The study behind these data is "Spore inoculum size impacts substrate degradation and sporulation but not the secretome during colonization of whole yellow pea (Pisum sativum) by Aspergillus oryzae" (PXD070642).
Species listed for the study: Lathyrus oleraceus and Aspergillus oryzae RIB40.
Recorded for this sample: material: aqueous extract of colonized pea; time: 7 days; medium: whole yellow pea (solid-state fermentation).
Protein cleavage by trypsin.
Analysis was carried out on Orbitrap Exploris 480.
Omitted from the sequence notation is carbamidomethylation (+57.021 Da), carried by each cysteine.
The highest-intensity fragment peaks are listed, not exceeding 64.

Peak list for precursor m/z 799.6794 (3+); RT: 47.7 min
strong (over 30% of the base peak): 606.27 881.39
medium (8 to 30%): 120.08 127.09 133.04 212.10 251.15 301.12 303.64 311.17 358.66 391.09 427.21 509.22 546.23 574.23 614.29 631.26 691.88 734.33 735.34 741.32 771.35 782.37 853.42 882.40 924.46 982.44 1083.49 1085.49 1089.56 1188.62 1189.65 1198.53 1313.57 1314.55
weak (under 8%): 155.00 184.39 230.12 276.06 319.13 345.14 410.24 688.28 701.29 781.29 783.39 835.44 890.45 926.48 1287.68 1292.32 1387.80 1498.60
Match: IHTFDPAAACDDTTFQPCSSR
P(correct): 99%
Could also be: -
Molecular formula: C100H149N29O36S2
Monoisotopic mass: 2396.0161 Da
Matched intensity: 58%
Backbone bonds with an ion: 12 of 20
Protein's organism: Aspergillus oryzae
Precursor neutral mass: 2396.016 Da
Cleavage: one end was not made by the enzyme
Interpreted peaks: 509.22 y(4), 606.27 y(5), 303.64 y(5)++, 734.33 y(6), 881.39 y(7), 982.44 y(8), 1083.49 y(9), 1198.53 y(10), 251.15 b(2), 614.29 b(5), 782.37 b(7), 853.42 b(8), 427.21 b(8)++, 924.46 b(9), 1314.55 b(12), 358.66 y(6)-H2O++, 276.06 int. CD, 311.17 int. PAAA, 391.09 int. CDD, 120.08 Imm-F, 133.04 Imm-C(cam)